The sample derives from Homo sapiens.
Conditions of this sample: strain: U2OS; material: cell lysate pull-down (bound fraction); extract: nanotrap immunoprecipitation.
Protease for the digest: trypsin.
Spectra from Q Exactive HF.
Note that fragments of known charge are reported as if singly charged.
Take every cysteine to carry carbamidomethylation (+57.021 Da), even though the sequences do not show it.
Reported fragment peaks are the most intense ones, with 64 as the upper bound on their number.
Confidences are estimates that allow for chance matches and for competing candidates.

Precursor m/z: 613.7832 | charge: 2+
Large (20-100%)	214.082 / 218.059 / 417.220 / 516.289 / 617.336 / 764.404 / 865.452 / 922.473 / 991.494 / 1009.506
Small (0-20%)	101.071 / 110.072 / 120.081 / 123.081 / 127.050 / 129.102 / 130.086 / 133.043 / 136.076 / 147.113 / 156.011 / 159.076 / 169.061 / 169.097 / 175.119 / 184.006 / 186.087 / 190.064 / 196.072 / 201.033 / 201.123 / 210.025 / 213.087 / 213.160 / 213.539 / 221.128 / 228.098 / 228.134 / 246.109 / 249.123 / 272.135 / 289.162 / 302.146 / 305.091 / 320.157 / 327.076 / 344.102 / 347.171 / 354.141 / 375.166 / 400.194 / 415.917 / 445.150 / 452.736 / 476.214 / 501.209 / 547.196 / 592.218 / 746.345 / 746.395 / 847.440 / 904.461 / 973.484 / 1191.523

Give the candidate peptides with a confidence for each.
GCSGTFTVQNR, probability 99%

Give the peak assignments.
y(1) at 175.119, y(2) at 289.162, y(3) at 417.220, y(4) at 516.289, y(5) at 617.336, y(6) at 764.404, y(7) at 865.452, y(8) at 922.473, y(9) at 1009.506, b(2) at 218.059, b(3) at 305.091, y(2)-NH3 at 272.135, y(3)-NH3 at 400.194, y(6)-H2O at 746.395, y(7)-H2O at 847.440, y(8)-H2O at 904.461, y(8)-H2O 2+ at 452.736, y(9)-H2O at 991.494, b(4)-H2O at 344.102, b(5)-H2O at 445.150, b(6)-H2O at 592.218, a(2) at 190.064, internal GT at 159.076, internal TV at 201.123, internal TF-CO at 221.128, internal SGT-H2O at 228.098, internal VQ at 228.134, internal SGT at 246.109, internal TF at 249.123, immonium Q at 101.071, immonium F at 120.081, immonium C(cam) at 133.043

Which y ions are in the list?
y1, y2, y3, y4, y5, y6, y7, y8 and y9.

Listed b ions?
b2 and b3.

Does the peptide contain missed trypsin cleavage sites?
No missed sites.